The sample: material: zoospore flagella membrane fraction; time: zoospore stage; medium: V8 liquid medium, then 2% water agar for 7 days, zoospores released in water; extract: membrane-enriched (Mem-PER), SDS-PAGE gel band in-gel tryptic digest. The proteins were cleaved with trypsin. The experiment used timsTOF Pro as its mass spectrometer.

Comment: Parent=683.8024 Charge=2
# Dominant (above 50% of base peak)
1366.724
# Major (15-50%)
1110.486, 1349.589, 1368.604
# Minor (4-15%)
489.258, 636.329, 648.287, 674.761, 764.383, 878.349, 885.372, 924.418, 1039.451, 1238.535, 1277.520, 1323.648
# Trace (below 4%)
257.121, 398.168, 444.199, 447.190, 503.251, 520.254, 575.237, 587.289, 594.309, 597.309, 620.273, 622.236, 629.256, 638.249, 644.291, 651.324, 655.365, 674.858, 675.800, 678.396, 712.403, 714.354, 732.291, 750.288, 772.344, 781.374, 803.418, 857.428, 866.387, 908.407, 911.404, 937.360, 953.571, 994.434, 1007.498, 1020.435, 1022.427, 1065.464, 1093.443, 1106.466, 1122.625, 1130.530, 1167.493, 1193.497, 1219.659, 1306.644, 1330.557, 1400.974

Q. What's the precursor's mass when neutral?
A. The m/z less the proton mass (1.00728), all multiplied by 2, is 1365.590 Da.

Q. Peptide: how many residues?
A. Residues: 12.

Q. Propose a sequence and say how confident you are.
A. AGGAADC[Carbamidomethyl]QFWQR
ID confidence: 0.99

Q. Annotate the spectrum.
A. [(257.121, "b4"), (489.258, "y3"), (636.329, "y4"), (648.287, "y11++"), (764.383, "y5"), (878.349, "b9"), (924.418, "y6"), (1022.427, "y7-NH3"), (1039.451, "y7"), (1093.443, "y8-NH3"), (1110.486, "y8"), (1238.535, "y10")]

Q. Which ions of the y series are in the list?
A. y3, y4, y5, y6, y7, y8, y10 and y11.